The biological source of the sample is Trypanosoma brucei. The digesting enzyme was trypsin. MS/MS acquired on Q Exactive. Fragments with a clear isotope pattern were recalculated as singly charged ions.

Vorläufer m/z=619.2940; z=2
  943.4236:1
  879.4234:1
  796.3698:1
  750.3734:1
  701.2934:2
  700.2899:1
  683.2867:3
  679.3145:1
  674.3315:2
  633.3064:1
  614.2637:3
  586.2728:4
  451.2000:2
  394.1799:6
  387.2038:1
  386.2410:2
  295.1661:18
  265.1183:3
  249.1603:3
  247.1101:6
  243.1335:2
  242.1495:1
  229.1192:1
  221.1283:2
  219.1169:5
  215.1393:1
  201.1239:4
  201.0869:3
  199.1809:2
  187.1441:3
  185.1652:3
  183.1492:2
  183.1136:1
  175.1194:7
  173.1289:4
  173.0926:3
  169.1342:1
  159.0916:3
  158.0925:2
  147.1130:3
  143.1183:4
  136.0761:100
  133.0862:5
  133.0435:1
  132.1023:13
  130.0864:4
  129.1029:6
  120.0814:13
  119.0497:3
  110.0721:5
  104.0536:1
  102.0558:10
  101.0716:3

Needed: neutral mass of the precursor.
Multiplying (m/z − 1.00728) by 2 gives a neutral mass of 1236.573 Da.

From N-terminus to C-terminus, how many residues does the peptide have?
10 amino acid residues.

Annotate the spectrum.
m/z 102.0558: imm. E
m/z 104.0536: imm. M
m/z 120.0814: imm. F
m/z 132.1023: y1+
m/z 136.0761: imm. Y
m/z 173.1289: int SL-CO
m/z 183.1136: b2-CH4SO+
m/z 201.1239: int SL
m/z 215.1393: int LE-CO
m/z 219.1169: a2+
m/z 243.1335: int LE
m/z 247.1101: b2+
m/z 295.1661: y2+
m/z 387.2038: b4-CH4SO+
m/z 394.1799: b3+
m/z 451.2000: b4+
m/z 586.2728: a5+
m/z 614.2637: b5+
m/z 683.2867: b6-H2O+
m/z 701.2934: b6+
m/z 796.3698: b7-H2O+
m/z 879.4234: b8-CH4SO+
m/z 943.4236: b8+

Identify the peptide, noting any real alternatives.
M[Oxidation]VFGYSLEYL - 99%